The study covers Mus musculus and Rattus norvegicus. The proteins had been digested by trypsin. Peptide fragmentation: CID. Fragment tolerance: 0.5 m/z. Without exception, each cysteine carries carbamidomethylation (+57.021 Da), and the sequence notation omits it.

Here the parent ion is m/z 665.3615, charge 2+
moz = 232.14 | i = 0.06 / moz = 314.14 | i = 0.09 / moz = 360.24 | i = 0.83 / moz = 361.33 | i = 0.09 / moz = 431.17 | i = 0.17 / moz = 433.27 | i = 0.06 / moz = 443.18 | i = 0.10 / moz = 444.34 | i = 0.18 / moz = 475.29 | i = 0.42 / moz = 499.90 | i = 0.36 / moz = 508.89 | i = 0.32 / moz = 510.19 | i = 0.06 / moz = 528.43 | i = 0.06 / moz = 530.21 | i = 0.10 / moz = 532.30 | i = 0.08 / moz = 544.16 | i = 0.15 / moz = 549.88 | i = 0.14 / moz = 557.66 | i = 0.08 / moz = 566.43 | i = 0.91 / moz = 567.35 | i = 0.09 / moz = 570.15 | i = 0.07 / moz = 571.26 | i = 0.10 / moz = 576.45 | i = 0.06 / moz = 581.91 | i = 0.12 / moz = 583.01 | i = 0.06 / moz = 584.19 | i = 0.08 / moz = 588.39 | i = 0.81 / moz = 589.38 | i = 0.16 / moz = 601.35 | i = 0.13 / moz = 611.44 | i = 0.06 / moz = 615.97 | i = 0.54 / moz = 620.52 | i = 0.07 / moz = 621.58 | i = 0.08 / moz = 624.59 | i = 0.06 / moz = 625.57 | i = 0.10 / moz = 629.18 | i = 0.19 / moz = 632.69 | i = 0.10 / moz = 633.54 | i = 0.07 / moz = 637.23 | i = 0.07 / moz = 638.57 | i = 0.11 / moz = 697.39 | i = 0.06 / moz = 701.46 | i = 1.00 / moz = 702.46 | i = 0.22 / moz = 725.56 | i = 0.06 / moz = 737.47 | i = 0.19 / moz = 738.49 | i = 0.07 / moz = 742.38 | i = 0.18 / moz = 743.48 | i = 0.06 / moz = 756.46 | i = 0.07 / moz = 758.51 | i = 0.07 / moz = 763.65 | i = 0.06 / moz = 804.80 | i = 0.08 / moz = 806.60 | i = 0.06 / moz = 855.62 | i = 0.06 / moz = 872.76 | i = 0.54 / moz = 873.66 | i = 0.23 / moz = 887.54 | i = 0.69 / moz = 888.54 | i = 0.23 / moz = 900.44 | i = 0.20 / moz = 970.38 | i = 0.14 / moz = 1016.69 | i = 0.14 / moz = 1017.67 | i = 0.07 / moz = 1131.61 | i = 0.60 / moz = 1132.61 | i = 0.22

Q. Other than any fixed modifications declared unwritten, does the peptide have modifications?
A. None to report.

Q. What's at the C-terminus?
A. Arginine (R)

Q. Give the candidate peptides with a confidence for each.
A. VVDEWLLDKGR
Chance of being right: 0.99

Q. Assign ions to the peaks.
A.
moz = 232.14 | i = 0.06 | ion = y2 / moz = 314.14 | i = 0.09 | ion = b3 / moz = 360.24 | i = 0.83 | ion = y3 / moz = 361.33 | i = 0.09 | ion = y3 isotope / moz = 431.17 | i = 0.17 | ion = ? / moz = 433.27 | i = 0.06 | ion = ? / moz = 443.18 | i = 0.10 | ion = b4 / moz = 444.34 | i = 0.18 | ion = y7++ / moz = 475.29 | i = 0.42 | ion = y4 / moz = 499.90 | i = 0.36 | ion = y8-H2O++ / moz = 508.89 | i = 0.32 | ion = y8++ / moz = 510.19 | i = 0.06 | ion = ? / moz = 528.43 | i = 0.06 | ion = ? / moz = 530.21 | i = 0.10 | ion = ? / moz = 532.30 | i = 0.08 | ion = ? / moz = 544.16 | i = 0.15 | ion = ? / moz = 549.88 | i = 0.14 | ion = b9++ / moz = 557.66 | i = 0.08 | ion = ? / moz = 566.43 | i = 0.91 | ion = y9++ / moz = 567.35 | i = 0.09 | ion = ? / moz = 570.15 | i = 0.07 | ion = ? / moz = 571.26 | i = 0.10 | ion = y5-NH3 / moz = 576.45 | i = 0.06 | ion = ? / moz = 581.91 | i = 0.12 | ion = ? / moz = 583.01 | i = 0.06 | ion = ? / moz = 584.19 | i = 0.08 | ion = ? / moz = 588.39 | i = 0.81 | ion = y5 / moz = 589.38 | i = 0.16 | ion = y5 isotope / moz = 601.35 | i = 0.13 | ion = a5 / moz = 611.44 | i = 0.06 | ion = b5-H2O / moz = 615.97 | i = 0.54 | ion = y10++ / moz = 620.52 | i = 0.07 | ion = ? / moz = 621.58 | i = 0.08 | ion = ? / moz = 624.59 | i = 0.06 | ion = ? / moz = 625.57 | i = 0.10 | ion = ? / moz = 629.18 | i = 0.19 | ion = b5 / moz = 632.69 | i = 0.10 | ion = ? / moz = 633.54 | i = 0.07 | ion = ? / moz = 637.23 | i = 0.07 | ion = ? / moz = 638.57 | i = 0.11 | ion = ? / moz = 697.39 | i = 0.06 | ion = ? / moz = 701.46 | i = 1.00 | ion = y6 / moz = 702.46 | i = 0.22 | ion = y6 isotope / moz = 725.56 | i = 0.06 | ion = ? / moz = 737.47 | i = 0.19 | ion = ? / moz = 738.49 | i = 0.07 | ion = ? / moz = 742.38 | i = 0.18 | ion = b6 / moz = 743.48 | i = 0.06 | ion = b6 isotope / moz = 756.46 | i = 0.07 | ion = ? / moz = 758.51 | i = 0.07 | ion = ? / moz = 763.65 | i = 0.06 | ion = ? / moz = 804.80 | i = 0.08 | ion = ? / moz = 806.60 | i = 0.06 | ion = ? / moz = 855.62 | i = 0.06 | ion = b7 / moz = 872.76 | i = 0.54 | ion = ? / moz = 873.66 | i = 0.23 | ion = ? / moz = 887.54 | i = 0.69 | ion = y7 / moz = 888.54 | i = 0.23 | ion = y7 isotope / moz = 900.44 | i = 0.20 | ion = ? / moz = 970.38 | i = 0.14 | ion = b8 / moz = 1016.69 | i = 0.14 | ion = y8 / moz = 1017.67 | i = 0.07 | ion = y8 isotope / moz = 1131.61 | i = 0.60 | ion = y9 / moz = 1132.61 | i = 0.22 | ion = y9 isotope